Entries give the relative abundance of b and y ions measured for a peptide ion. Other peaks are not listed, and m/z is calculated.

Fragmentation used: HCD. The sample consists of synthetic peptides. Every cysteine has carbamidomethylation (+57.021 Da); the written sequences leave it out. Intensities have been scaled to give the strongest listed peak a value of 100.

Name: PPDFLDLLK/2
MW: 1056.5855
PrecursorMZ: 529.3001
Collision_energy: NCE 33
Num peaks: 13
147.1128 54 y1
195.1128 6 b2
260.1969 23 y2
310.1397 9 b3
373.2809 24 y3
480.7737 99 y8++
570.2922 10 b5
685.3192 51 b6
748.4603 20 y6
798.4033 31 b7
863.4873 30 y7
911.4873 22 b8
960.5400 100 y8

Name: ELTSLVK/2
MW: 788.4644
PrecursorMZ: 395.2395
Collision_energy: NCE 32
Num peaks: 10
147.1128 83 y1
223.6523 1 y4++
243.1339 5 b2
246.1812 81 y2
274.1761 6 y5++
330.7182 1 y6++
359.2653 37 y3
446.2973 82 y4
547.3450 100 y5
660.4291 5 y6

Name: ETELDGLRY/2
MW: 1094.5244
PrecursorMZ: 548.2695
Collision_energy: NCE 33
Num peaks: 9
182.0812 39 y1
231.0975 11 b2
338.1823 13 y2
360.1401 4 b3
451.2664 7 y3
508.2878 86 y4
623.3148 100 y5
736.3988 53 y6
865.4414 36 y7

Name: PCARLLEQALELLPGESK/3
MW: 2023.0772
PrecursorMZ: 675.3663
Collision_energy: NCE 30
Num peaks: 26
147.1128 5 y1
234.1448 11 y2
243.1181 8 b4++
356.2021 5 b6++
363.1874 3 y3
420.2089 4 y4
420.7234 7 b7++
484.7527 57 b8++
517.2617 100 y5
520.2713 68 b9++
576.8134 18 b10++
630.3457 28 y6
641.3347 37 b11++
697.8766 13 b12++
711.3970 8 b6
743.4298 26 y7
840.4396 15 b7
872.4724 41 y8
884.0042 8 y16++
964.0195 8 y17++
968.4982 11 b8
985.5565 14 y9
1039.5353 20 b9
1056.5935 7 y10
1152.6194 3 b10
1281.6620 5 b11

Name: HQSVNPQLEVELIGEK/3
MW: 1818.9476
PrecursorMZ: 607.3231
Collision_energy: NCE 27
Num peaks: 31
147.1128 4 y1
226.6162 1 b4++
266.1248 10 b2
276.1554 2 y2
283.6377 3 b5++
332.1641 17 b6++
333.1768 17 y3
353.1568 3 b3
394.2316 2 y7++
396.1934 23 b7++
446.2609 10 y4
452.2252 10 b4
452.7354 14 b8++
515.2950 2 y9++
517.2567 8 b9++
559.3450 10 y5
566.2681 100 b5
566.7909 5 b10++
627.8506 38 y11++
631.3122 5 b11++
687.8542 1 b12++
688.3876 21 y6
787.4560 33 y7
791.3795 29 b7
904.4636 5 b8
916.4986 51 y8
1029.5826 47 y9
1033.5061 6 b9
1157.6412 2 y10
1254.6940 1 y11
1261.6172 1 b11

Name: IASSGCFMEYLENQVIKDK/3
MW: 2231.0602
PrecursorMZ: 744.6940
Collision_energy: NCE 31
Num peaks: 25
147.1128 11 y1
185.1284 100 b2
262.1397 26 y2
272.1605 11 b3
390.2347 36 y3
422.7480 2 y7++
487.2693 3 y8++
503.3188 25 y4
602.3872 11 y5
625.3430 4 y10++
689.8643 3 y11++
755.3845 14 y12++
828.9187 23 y13++
844.4887 18 y7
908.9340 13 y14++
937.4448 28 y15++
973.5313 29 y8
980.9608 27 y16++
1024.4768 88 y17++
1059.9954 45 y18++
1086.6154 23 y9
1249.6787 24 y10
1378.7213 18 y11
1509.7617 12 y12
1656.8302 5 y13

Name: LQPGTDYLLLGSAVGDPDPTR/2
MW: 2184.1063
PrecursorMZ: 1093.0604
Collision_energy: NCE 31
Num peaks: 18
175.1190 7 y1
242.1499 17 b2
373.2194 53 y3
585.2991 100 y5
757.3475 16 y7
856.4159 8 y8
888.4462 5 b8
927.4531 10 y9
972.4891 58 y19++
1001.5302 6 b9
1014.4850 14 y10
1071.5065 68 y11
1114.6143 2 b10
1184.5906 35 y12
1297.6747 24 y13
1410.7587 7 y14
1573.8220 5 y15
1943.9709 3 y19

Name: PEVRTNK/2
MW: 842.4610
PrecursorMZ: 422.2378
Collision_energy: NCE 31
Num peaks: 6
147.1128 76 y1
227.1026 41 b2
261.1557 41 y2
518.3045 16 y4
617.3729 72 y5
746.4155 100 y6

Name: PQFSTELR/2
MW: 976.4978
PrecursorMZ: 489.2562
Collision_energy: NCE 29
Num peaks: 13
175.1190 6 y1
226.1186 48 b2
288.2030 17 y2
303.1663 1 y5++
373.1870 6 b3
417.2456 3 y3
440.7298 1 y7++
460.2191 1 b4
518.2933 6 y4
605.3253 28 y5
690.3093 1 b6
752.3937 100 y6
880.4523 35 y7

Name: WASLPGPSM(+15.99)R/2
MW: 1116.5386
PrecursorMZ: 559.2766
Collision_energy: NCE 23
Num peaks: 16
175.1190 1 y1
258.1237 21 b2
330.6603 10 y6++
345.1557 19 b3
387.2024 4 y7++
430.7184 1 y8++
458.2398 12 b4
466.2369 1 y9++
506.2391 2 y4
555.2925 1 b5
563.2606 5 y5
612.3140 1 b6
660.3134 100 y6
773.3975 5 y7
860.4294 25 y8
931.4666 5 y9

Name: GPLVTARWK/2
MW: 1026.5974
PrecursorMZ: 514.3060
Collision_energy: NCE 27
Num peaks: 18
147.1128 5 y1
155.0815 37 b2
268.1656 47 b3
331.1927 1 y5++
333.1921 4 y2
367.2340 14 b4
380.7269 5 y6++
437.2689 5 y7++
441.2532 1 b8++
468.2816 3 b5
485.7953 16 y8++
489.2932 5 y3
560.3303 19 y4
661.3780 100 y5
695.4199 6 b7
760.4464 62 y6
873.5305 26 y7
881.4992 5 b8

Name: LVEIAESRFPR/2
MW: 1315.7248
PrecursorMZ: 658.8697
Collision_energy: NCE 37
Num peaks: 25
175.1190 35 y1
213.1598 100 b2
272.1717 26 y2
331.6903 53 y5++
342.2024 69 b3
396.2116 3 y6++
419.2401 20 y3
431.7301 9 y7++
455.2864 6 b4
488.2722 60 y8++
523.2875 2 b9++
526.3235 3 b5
552.7935 35 y9++
575.3412 3 y4
602.3276 40 y10++
655.3661 3 b6
662.3733 17 y5
791.4158 7 y6
862.4530 24 y7
898.4993 14 b8
975.5370 12 y8
1045.5676 12 b9
1104.5796 17 y9
1142.6205 3 b10
1203.6481 2 y10

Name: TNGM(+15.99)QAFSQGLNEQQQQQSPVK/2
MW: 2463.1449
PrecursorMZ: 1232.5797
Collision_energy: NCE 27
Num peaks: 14
343.2340 45 y3
430.2660 50 y4
686.3832 23 y6
814.4418 35 y7
942.5003 32 y8
1070.5588 24 y9
1125.0344 27 y20++
1199.6014 41 y10
1313.6444 89 y11
1426.7285 27 y12
1483.7500 96 y13
1698.8406 100 y15
1845.9089 44 y16
1916.9460 31 y17

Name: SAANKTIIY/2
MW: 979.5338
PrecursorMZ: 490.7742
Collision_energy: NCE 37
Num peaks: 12
159.0764 54 b2
182.0812 100 y1
230.1135 11 b3
295.1652 19 y2
344.1565 9 b4
472.2514 19 b5
573.2991 43 b6
637.3920 2 y5
686.3832 28 b7
751.4349 3 y6
799.4672 4 b8
822.4720 4 y7